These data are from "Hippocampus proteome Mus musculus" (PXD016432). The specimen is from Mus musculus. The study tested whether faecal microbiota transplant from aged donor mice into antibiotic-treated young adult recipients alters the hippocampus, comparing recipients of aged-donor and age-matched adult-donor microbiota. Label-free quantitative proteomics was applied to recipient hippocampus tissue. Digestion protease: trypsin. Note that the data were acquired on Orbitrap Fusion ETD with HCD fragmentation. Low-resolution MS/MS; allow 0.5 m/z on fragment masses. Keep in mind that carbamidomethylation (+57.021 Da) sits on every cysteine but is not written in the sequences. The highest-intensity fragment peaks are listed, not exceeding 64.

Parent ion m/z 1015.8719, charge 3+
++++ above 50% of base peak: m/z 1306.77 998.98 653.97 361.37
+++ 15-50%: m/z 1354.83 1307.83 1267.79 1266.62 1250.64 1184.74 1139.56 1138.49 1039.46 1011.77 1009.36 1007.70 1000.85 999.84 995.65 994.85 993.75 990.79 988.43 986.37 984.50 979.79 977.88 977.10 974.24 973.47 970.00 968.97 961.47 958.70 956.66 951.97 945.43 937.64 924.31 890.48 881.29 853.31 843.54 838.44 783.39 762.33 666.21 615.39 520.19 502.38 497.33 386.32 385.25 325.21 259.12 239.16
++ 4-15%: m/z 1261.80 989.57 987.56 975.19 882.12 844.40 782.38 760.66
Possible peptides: no reliable match
Neutral mass: 3044.594 Da